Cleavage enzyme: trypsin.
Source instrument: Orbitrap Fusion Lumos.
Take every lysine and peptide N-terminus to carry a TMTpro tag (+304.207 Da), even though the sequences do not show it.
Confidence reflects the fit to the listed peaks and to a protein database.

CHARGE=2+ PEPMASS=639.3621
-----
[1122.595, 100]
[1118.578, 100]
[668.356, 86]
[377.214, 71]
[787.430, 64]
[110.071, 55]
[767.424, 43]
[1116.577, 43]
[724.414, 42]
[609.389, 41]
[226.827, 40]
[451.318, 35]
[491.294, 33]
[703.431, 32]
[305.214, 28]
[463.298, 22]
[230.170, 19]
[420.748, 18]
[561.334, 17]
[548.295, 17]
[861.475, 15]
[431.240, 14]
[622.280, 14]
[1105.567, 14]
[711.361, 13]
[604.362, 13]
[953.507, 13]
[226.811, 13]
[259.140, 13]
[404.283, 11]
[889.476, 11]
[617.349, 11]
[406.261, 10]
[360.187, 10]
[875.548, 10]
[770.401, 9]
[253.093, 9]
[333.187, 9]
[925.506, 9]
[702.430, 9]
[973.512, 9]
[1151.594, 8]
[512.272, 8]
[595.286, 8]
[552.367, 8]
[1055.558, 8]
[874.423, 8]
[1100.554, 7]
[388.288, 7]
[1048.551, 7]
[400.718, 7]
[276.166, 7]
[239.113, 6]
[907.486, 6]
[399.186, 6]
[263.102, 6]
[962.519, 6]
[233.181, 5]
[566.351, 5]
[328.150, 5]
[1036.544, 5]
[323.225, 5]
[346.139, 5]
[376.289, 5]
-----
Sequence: WPETALTR [fairly confident, 90%]
Chemical formula: C52[13C]7H93N13[15N]2O16
Monoisotopic mass: 1276.7100 Da
Precursor error: -0.3 ppm
Backbone bonds with an ion: 4 of 7
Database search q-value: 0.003
Order not shown by the fragments: P2-E3, T4-A5, T7-R8
Annotated peaks: 259.140: y2-NH3, 276.166: y2, 305.214: tag ion, 463.298: a1, 491.294: b1, 561.334: y5, 770.401: y7-NH3, 787.430: y7, 861.475: a5, 889.476: b5